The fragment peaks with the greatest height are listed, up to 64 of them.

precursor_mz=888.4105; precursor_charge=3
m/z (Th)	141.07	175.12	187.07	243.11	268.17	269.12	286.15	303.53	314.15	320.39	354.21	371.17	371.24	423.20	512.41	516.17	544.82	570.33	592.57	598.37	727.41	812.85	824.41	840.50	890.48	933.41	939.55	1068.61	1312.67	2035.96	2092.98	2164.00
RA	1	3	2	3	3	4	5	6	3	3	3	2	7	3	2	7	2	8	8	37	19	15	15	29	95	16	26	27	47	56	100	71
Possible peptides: {"GAGGAGEAGGLADDDHDEEVLEGGLPVR": 0.99}
Mods: none | Formula: C109H171N33O45 | Precursor error: -0.4 ppm | Intensity explained: 70% | Backbone bonds with an ion: 14 of 27 | Protein: SAP domain-containing protein (CHLRE_15g635650v5, A0A0M5MUP5) | Residues: 559-586 | Taxon: Chlamydomonas reinhardtii | Observed mass: 2662.210 Da | Residues the ladder does not order: G1-G4, G10-H16, D17-E18, G23-L25, P26-V27
Assignments:
y1 175.12
int GE 187.07
b4 243.11
int GLP 268.17
a5 286.15
b5 314.15
y3-NH3 354.21
b6 371.17
y3 371.24
y6 598.37
y7 727.41
y8 840.50
y9 939.55
y10 1068.61
y12 1312.67
y19 2035.96
y20 2092.98
y21 2164.00

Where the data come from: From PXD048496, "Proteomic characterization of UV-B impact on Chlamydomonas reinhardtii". Sample: Chlamydomonas reinhardtii. Sample conditions: material: cells, membrane-enriched pellet; treatment: control (UV-B blocked); time: 16 h; medium: High Salt Medium. Peptides were produced with trypsin as the protease. Data acquired on Q Exactive HF.